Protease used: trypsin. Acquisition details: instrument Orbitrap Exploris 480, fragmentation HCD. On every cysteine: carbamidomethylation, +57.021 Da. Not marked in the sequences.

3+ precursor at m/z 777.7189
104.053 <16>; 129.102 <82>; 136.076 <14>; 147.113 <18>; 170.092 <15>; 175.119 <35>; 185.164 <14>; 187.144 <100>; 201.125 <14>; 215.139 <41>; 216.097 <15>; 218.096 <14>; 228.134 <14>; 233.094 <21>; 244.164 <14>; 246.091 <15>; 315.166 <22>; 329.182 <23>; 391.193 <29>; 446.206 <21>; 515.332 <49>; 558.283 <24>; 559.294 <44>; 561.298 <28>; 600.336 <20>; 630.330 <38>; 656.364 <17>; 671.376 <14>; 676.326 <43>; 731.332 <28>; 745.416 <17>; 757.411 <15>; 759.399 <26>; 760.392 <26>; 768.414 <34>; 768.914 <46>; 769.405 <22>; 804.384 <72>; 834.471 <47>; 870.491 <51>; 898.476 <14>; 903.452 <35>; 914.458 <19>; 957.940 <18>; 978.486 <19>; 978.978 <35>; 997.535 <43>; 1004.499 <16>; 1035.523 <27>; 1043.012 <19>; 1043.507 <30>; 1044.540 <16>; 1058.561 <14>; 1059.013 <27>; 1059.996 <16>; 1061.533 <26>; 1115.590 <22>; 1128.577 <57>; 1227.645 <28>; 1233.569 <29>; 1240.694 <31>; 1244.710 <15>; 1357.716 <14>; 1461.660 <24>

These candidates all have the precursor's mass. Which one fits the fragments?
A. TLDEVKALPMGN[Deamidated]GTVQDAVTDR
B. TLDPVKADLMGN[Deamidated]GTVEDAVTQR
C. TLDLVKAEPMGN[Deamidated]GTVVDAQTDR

Answer A: TLDEVKALPMGN[Deamidated]GTVQDAVTDR. The b and y ions that match come to 14 for A, 4 for B and 12 for C.

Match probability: 0.95
Assignments: a2 187.144; y7 804.384; b8 870.491; y6 676.326; b2 215.139; y8 903.452; y1 175.119; y10-H2O 1043.507; y3 391.193; y12 1233.569; y14²⁺ 731.332; y5 561.298; y20²⁺ 1059.013; y14 1461.660; internal TVQ 329.182; y9 1004.499; imm(M) 104.053; b7 757.411